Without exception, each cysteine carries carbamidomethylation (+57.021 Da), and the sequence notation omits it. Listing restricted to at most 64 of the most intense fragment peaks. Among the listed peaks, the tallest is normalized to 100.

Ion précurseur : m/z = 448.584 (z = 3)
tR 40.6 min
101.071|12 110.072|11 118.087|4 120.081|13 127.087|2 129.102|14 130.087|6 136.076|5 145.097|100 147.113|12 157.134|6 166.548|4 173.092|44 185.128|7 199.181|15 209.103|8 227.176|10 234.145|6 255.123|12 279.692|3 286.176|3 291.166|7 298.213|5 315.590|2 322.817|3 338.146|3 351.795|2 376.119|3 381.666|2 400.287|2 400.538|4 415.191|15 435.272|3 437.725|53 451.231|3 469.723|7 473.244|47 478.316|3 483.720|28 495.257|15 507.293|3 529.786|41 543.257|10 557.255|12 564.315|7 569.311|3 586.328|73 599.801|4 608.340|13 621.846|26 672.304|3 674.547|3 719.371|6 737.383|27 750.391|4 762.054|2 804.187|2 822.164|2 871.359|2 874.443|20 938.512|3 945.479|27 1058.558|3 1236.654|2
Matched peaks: immonium H at 110.07, immonium F at 120.08, y1-H2O at 129.10, y1-NH3 at 130.09, a2 at 145.10, y1 at 147.11, internal-AL-CO at 157.13, b2 at 173.09, internal-AL at 185.13, internal-LL-CO at 199.18, internal-AH at 209.10, internal-LL at 227.18, y2 at 234.15, b3 at 286.18, y3 at 291.17, internal-ALL at 298.21, internal-AHE at 338.15, internal-LLAH at 435.27, y8++ at 437.73, internal-LAHE at 451.23, y9++ at 473.24, y5 at 495.26, y10++ at 529.79, y11++ at 586.33, y6 at 608.34, y12++ at 621.85, y7-H2O at 719.37, y7 at 737.38, y8 at 874.44, y9 at 945.48, y10 at 1058.56
Putative IDs:
1. TALLAHEIGFGSK, very high
Mods: none
Calculated monoisotopic mass: 1342.7245 Da
Share of listed intensity explained: 78%
Species: Homo sapiens
Precursor neutral mass: 1342.730 Da

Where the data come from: Sample species: Homo sapiens. Sample conditions: clinical group: histologically normal; time: adult; material: kidney; extract: basic reversed-phase peptide fractionation; method: basic reversed-phase fractionation, LTQ Orbitrap Velos; fraction: 14. MS/MS fragmentation: HCD.